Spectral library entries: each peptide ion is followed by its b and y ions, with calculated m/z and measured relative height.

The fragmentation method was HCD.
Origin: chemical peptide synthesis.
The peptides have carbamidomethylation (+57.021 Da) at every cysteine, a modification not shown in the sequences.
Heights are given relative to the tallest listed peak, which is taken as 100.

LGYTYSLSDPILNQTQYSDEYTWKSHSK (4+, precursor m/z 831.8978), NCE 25
mz 147.113 | ab 6 | assignment y1; mz 171.113 | ab 11 | assignment b2; mz 234.145 | ab 7 | assignment y2; mz 334.176 | ab 11 | assignment b3; mz 435.224 | ab 17 | assignment b4
mz 458.236 | ab 20 | assignment y4; mz 583.285 | ab 8 | assignment y9(2+); mz 586.331 | ab 9 | assignment y5; mz 598.287 | ab 17 | assignment b5; mz 684.315 | ab 11 | assignment y11(2+)
mz 685.319 | ab 22 | assignment b6; mz 705.664 | ab 5 | assignment y17(3+); mz 765.847 | ab 36 | assignment y12(2+); mz 772.410 | ab 11 | assignment y6; mz 775.710 | ab 24 | assignment y19(3+)
mz 798.403 | ab 12 | assignment b7; mz 814.052 | ab 11 | assignment y20(3+); mz 829.876 | ab 18 | assignment y13(2+); mz 873.458 | ab 15 | assignment y7; mz 880.400 | ab 75 | assignment y14(2+)
mz 944.429 | ab 19 | assignment y15(2+); mz 1000.462 | ab 43 | assignment b9; mz 1001.451 | ab 100 | assignment y16(2+); mz 1036.521 | ab 13 | assignment y8; mz 1057.993 | ab 45 | assignment y17(2+)
mz 1097.515 | ab 19 | assignment b10; mz 1114.535 | ab 9 | assignment y18(2+); mz 1163.061 | ab 26 | assignment y19(2+); mz 1165.564 | ab 13 | assignment y9; mz 1210.599 | ab 30 | assignment b11
mz 1220.574 | ab 6 | assignment y20(2+); mz 1264.090 | ab 6 | assignment y21(2+); mz 1280.591 | ab 6 | assignment y10; mz 1323.683 | ab 5 | assignment b12; mz 1367.623 | ab 12 | assignment y11
mz 1759.792 | ab 5 | assignment y14

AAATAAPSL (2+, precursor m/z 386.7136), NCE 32
mz 132.102 | ab 97 | assignment y1; mz 143.081 | ab 69 | assignment b2; mz 214.119 | ab 33 | assignment b3; mz 219.134 | ab 56 | assignment y2; mz 315.166 | ab 50 | assignment b4
mz 316.187 | ab 100 | assignment y3; mz 386.203 | ab 61 | assignment b5; mz 387.224 | ab 23 | assignment y4; mz 457.241 | ab 10 | assignment b6

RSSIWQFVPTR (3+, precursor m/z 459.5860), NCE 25
mz 175.119 | ab 6 | assignment y1; mz 187.113 | ab 10 | assignment y3(2+); mz 236.648 | ab 3 | assignment y4(2+); mz 244.140 | ab 1 | assignment b2; mz 276.167 | ab 2 | assignment y2
mz 310.182 | ab 1 | assignment y5(2+); mz 315.672 | ab 22 | assignment b5(2+); mz 331.172 | ab 4 | assignment b3; mz 373.219 | ab 100 | assignment y3; mz 379.701 | ab 13 | assignment b6(2+)
mz 444.257 | ab 70 | assignment b4; mz 453.235 | ab 8 | assignment b7(2+); mz 467.251 | ab 1 | assignment y7(2+); mz 472.288 | ab 33 | assignment y4; mz 619.356 | ab 78 | assignment y5
mz 630.336 | ab 34 | assignment b5; mz 747.415 | ab 19 | assignment y6; mz 758.394 | ab 39 | assignment b6; mz 905.463 | ab 23 | assignment b7; mz 933.494 | ab 1 | assignment y7
mz 1004.531 | ab 2 | assignment b8